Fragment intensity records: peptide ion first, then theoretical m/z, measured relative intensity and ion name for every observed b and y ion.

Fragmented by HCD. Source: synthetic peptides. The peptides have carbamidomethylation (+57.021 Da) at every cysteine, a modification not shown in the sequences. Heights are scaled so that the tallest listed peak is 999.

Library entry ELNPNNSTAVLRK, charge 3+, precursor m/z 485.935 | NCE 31
productMz: 147.113; relInt: 78; annotation: y1
productMz: 208.653; relInt: 5; annotation: y3 2+
productMz: 243.134; relInt: 73; annotation: b2
productMz: 258.187; relInt: 24; annotation: y4 2+
productMz: 293.705; relInt: 18; annotation: y5 2+
productMz: 303.214; relInt: 33; annotation: y2
productMz: 344.229; relInt: 15; annotation: y6 2+
productMz: 357.177; relInt: 17; annotation: b3
productMz: 387.745; relInt: 24; annotation: y7 2+
productMz: 416.298; relInt: 94; annotation: y3
productMz: 444.767; relInt: 35; annotation: y8 2+
productMz: 454.230; relInt: 6; annotation: b4
productMz: 501.788; relInt: 114; annotation: y9 2+
productMz: 515.366; relInt: 106; annotation: y4
productMz: 550.315; relInt: 999; annotation: y10 2+
productMz: 586.404; relInt: 159; annotation: y5
productMz: 607.336; relInt: 185; annotation: y11 2+
productMz: 655.347; relInt: 7; annotation: b12 2+
productMz: 663.878; relInt: 7; annotation: y12 2+
productMz: 687.451; relInt: 115; annotation: y6
productMz: 774.483; relInt: 90; annotation: y7
productMz: 888.526; relInt: 121; annotation: y8
productMz: 1002.569; relInt: 69; annotation: y9
productMz: 1099.622; relInt: 5; annotation: y10

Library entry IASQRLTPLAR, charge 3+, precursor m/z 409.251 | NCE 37
productMz: 175.119; relInt: 786; annotation: y1
productMz: 185.128; relInt: 113; annotation: b2
productMz: 246.156; relInt: 78; annotation: y2
productMz: 359.240; relInt: 60; annotation: y3
productMz: 456.293; relInt: 457; annotation: y4
productMz: 521.312; relInt: 494; annotation: y9 2+
productMz: 556.320; relInt: 118; annotation: b5
productMz: 556.830; relInt: 999; annotation: y10 2+
productMz: 557.341; relInt: 841; annotation: y5
productMz: 670.425; relInt: 335; annotation: y6
productMz: 867.505; relInt: 169; annotation: b8

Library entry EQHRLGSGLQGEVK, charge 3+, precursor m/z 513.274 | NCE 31
productMz: 147.113; relInt: 637; annotation: y1
productMz: 246.181; relInt: 604; annotation: y2
productMz: 258.108; relInt: 122; annotation: b2
productMz: 432.245; relInt: 300; annotation: y4
productMz: 489.759; relInt: 116; annotation: b9 2+
productMz: 553.789; relInt: 181; annotation: b10 2+
productMz: 560.304; relInt: 292; annotation: y5
productMz: 572.328; relInt: 247; annotation: y11 2+
productMz: 582.299; relInt: 181; annotation: b11 2+
productMz: 640.857; relInt: 999; annotation: y12 2+
productMz: 646.821; relInt: 207; annotation: b12 2+
productMz: 673.388; relInt: 119; annotation: y6
productMz: 721.374; relInt: 183; annotation: b6
productMz: 730.409; relInt: 163; annotation: y7
productMz: 874.463; relInt: 137; annotation: y9
productMz: 987.547; relInt: 98; annotation: y10

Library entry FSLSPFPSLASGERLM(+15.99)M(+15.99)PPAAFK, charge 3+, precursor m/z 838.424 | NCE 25
productMz: 147.113; relInt: 26; annotation: y1
productMz: 235.108; relInt: 229; annotation: b2
productMz: 294.181; relInt: 27; annotation: y2
productMz: 348.192; relInt: 86; annotation: b3
productMz: 365.218; relInt: 24; annotation: y3
productMz: 435.224; relInt: 300; annotation: b4
productMz: 532.277; relInt: 30; annotation: b5
productMz: 630.361; relInt: 39; annotation: y6
productMz: 679.345; relInt: 47; annotation: b6
productMz: 690.344; relInt: 28; annotation: y12 2+
productMz: 733.860; relInt: 28; annotation: y13 2+
productMz: 769.379; relInt: 50; annotation: y14 2+
productMz: 825.921; relInt: 24; annotation: y15 2+
productMz: 869.437; relInt: 17; annotation: y16 2+
productMz: 917.963; relInt: 500; annotation: y17 2+
productMz: 924.432; relInt: 14; annotation: y8
productMz: 976.514; relInt: 25; annotation: b9
productMz: 991.497; relInt: 94; annotation: y18 2+
productMz: 1040.024; relInt: 999; annotation: y19 2+
productMz: 1083.540; relInt: 242; annotation: y20 2+
productMz: 1140.082; relInt: 90; annotation: y21 2+
productMz: 1183.598; relInt: 24; annotation: y22 2+

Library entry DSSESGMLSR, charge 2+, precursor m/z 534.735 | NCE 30
productMz: 175.119; relInt: 246; annotation: y1
productMz: 203.066; relInt: 245; annotation: b2
productMz: 262.151; relInt: 121; annotation: y2
productMz: 325.668; relInt: 63; annotation: y6 2+
productMz: 375.235; relInt: 149; annotation: y3
productMz: 506.276; relInt: 134; annotation: y4
productMz: 563.297; relInt: 417; annotation: y5
productMz: 650.329; relInt: 999; annotation: y6
productMz: 779.372; relInt: 323; annotation: y7
productMz: 866.404; relInt: 354; annotation: y8

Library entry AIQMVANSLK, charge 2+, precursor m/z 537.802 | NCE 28
productMz: 147.113; relInt: 71; annotation: y1
productMz: 185.128; relInt: 492; annotation: b2
productMz: 260.197; relInt: 35; annotation: y2
productMz: 313.187; relInt: 544; annotation: b3
productMz: 316.192; relInt: 96; annotation: y6 2+
productMz: 347.229; relInt: 100; annotation: y3
productMz: 381.713; relInt: 7; annotation: y7 2+
productMz: 444.228; relInt: 118; annotation: b4
productMz: 445.742; relInt: 297; annotation: y8 2+
productMz: 461.272; relInt: 199; annotation: y4
productMz: 502.284; relInt: 54; annotation: y9 2+
productMz: 532.309; relInt: 653; annotation: y5
productMz: 543.296; relInt: 51; annotation: b5
productMz: 631.377; relInt: 565; annotation: y6
productMz: 728.376; relInt: 6; annotation: b7
productMz: 762.418; relInt: 999; annotation: y7
productMz: 815.408; relInt: 8; annotation: b8
productMz: 890.476; relInt: 881; annotation: y8
productMz: 928.492; relInt: 4; annotation: b9

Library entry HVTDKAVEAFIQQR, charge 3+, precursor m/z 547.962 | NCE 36
productMz: 175.119; relInt: 229; annotation: y1
productMz: 237.135; relInt: 615; annotation: b2
productMz: 291.156; relInt: 18; annotation: b5 2+
productMz: 303.178; relInt: 126; annotation: y2
productMz: 326.674; relInt: 184; annotation: b6 2+
productMz: 338.182; relInt: 68; annotation: b3
productMz: 376.208; relInt: 84; annotation: b7 2+
productMz: 431.236; relInt: 429; annotation: y3
productMz: 453.209; relInt: 234; annotation: b4
productMz: 476.248; relInt: 20; annotation: b9 2+
productMz: 544.320; relInt: 567; annotation: y4
productMz: 549.783; relInt: 18; annotation: b10 2+
productMz: 581.304; relInt: 148; annotation: b5
productMz: 595.338; relInt: 24; annotation: y10 2+
productMz: 652.341; relInt: 145; annotation: b6
productMz: 691.389; relInt: 602; annotation: y5
productMz: 751.410; relInt: 26; annotation: b7
productMz: 762.426; relInt: 906; annotation: y6
productMz: 891.468; relInt: 999; annotation: y7
productMz: 990.537; relInt: 304; annotation: y8
productMz: 1061.574; relInt: 177; annotation: y9
productMz: 1098.558; relInt: 20; annotation: b10